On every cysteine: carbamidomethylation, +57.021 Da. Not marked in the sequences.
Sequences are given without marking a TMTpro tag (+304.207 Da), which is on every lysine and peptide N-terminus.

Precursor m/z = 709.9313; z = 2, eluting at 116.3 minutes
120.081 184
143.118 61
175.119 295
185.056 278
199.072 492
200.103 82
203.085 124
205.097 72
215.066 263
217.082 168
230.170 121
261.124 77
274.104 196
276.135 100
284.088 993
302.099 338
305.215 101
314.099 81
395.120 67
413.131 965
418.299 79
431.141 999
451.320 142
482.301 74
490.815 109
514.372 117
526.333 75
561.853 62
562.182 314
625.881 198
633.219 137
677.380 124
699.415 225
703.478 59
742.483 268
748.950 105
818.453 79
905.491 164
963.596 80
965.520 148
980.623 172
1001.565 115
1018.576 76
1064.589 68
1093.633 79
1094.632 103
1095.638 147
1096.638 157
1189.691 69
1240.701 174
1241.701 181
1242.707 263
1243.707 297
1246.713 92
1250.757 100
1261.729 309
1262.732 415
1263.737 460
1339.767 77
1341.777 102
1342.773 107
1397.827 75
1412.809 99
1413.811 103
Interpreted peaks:
ion	m/z
y1 +R	175.119
y4 +LLL	514.372
y6 +VE	742.483
y9 +GSD	1001.565
b1 +I	418.299
b4 +GSD	677.380
b6 +VE	905.491
b7 +L	1018.576
whole tag	305.215
Potential peptides:
1. IGSDVELLLR (0.90)
Formula: C57[13C]7H112N14[15N]2O19; Error: +1.1 ppm; Share of listed intensity explained: 11%; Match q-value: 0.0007; From protein: Complex III assembly factor LYRM7 (LYRM7, Q5U5X0); Protein's organism: Homo sapiens; Precursor neutral mass: 1417.848 Da; Order taken from the database: G2-D4, V5-E6

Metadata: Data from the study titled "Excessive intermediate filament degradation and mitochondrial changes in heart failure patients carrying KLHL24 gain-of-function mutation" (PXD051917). The sample was taken from Homo sapiens. Protease used: trypsin. Peptides were fragmented with HCD and the spectra were recorded on Orbitrap Exploris 480.